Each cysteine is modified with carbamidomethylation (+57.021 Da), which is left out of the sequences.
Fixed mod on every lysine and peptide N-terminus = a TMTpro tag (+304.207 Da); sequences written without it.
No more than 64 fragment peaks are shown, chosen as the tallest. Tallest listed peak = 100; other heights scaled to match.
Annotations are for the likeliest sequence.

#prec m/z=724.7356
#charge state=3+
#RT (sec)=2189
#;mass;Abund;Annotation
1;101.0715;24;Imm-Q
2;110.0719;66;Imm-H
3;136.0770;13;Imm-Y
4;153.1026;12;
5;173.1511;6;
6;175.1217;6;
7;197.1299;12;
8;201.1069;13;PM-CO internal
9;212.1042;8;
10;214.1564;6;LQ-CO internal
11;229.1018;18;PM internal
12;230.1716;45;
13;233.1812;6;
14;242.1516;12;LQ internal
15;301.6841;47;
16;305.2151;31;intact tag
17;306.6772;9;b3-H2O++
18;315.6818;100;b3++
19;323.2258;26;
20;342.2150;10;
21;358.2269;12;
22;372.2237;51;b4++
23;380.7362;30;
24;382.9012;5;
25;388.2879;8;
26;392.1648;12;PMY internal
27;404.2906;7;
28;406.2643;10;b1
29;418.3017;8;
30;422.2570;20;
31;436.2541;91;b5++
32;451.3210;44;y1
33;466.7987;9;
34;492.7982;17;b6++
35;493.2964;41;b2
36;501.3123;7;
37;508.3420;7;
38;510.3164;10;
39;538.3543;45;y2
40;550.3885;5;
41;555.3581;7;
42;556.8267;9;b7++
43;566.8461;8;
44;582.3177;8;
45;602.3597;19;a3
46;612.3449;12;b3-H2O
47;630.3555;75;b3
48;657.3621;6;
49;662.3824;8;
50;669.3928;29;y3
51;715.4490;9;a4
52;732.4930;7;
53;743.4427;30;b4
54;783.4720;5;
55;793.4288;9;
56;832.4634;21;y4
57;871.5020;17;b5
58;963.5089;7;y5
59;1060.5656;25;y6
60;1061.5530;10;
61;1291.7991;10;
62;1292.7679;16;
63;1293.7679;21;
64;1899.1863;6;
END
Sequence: TSHLQLQPMYMSK [almost certain, 99%]
Elemental formula: C84[13C]14H160N20[15N]4O26S2 | Mass error: +5.6 ppm | Matched intensity: 67% | Protein match: Sodium/potassium-transporting ATPase subunit beta-1-interacting protein 2 (Nkain2, Q4PNJ2) | Position in protein: 196-208 | Species: Mus musculus

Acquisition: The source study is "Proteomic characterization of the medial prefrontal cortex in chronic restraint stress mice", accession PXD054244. This sample is of Mus musculus origin. Chronic restraint stress was used to model depression in mice, and proteins of the medial prefrontal cortex were compared between stressed and control mice by TMT-labelled quantitative proteomics. Differential proteins were analysed for functional enrichment, pointing to synaptic function, autophagy and Wnt2b/beta-catenin signalling. Sample conditions: material: medial prefrontal cortex. Proteins were digested with trypsin. The instrument used was Orbitrap Fusion Lumos.